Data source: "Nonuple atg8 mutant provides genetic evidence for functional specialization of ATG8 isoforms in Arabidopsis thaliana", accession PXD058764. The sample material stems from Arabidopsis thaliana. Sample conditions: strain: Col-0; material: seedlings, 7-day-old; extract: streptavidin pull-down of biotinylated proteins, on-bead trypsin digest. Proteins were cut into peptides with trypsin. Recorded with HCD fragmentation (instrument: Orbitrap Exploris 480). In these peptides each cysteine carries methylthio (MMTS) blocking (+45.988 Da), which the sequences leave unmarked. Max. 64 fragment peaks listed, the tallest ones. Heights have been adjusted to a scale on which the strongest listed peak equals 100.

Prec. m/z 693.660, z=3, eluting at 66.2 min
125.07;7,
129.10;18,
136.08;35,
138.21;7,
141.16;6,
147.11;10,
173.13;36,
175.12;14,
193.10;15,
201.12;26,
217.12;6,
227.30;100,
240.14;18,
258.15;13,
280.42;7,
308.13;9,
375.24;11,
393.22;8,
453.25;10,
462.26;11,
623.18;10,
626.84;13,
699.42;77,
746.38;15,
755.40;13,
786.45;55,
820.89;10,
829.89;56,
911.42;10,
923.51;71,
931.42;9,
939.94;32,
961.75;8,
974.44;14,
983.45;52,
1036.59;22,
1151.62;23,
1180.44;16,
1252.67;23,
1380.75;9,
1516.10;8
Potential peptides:
1) ISGYCEQTDIHSPQVTVR (99%)
Elemental formula: C87H139N25O30S2
Calculated mass: 2077.9561 Da
Backbone bonds with an ion: 13 of 17
Precursor neutral mass: 2077.958 Da
Residues whose order the peaks leave open: E6-Q7, P13-V15, T16-V17
Peak labels:
125.07;7 unassigned,
129.10;18 unassigned,
136.08;35 immonium Y,
138.21;7 unassigned,
141.16;6 unassigned,
147.11;10 unassigned,
173.13;36 a2,
175.12;14 y1,
193.10;15 unassigned,
201.12;26 b2,
217.12;6 unassigned,
227.30;100 unassigned,
240.14;18 b3-H2O,
258.15;13 b3,
280.42;7 unassigned,
308.13;9 int. SGY,
375.24;11 y3,
393.22;8 unassigned,
453.25;10 y8-H2O 2+,
462.26;11 y8 2+,
623.18;10 unassigned,
626.84;13 y11 2+,
699.42;77 y6,
746.38;15 y13-H2O 2+,
755.40;13 y13 2+,
786.45;55 y7,
820.89;10 y14-H2O 2+,
829.89;56 y14 2+,
911.42;10 y15 2+,
923.51;71 y8,
931.42;9 y16-NH3 2+,
939.94;32 y16 2+,
961.75;8 unassigned,
974.44;14 y17-H2O 2+,
983.45;52 y17 2+,
1036.59;22 y9,
1151.62;23 y10,
1180.44;16 unassigned,
1252.67;23 y11,
1380.75;9 unassigned,
1516.10;8 unassigned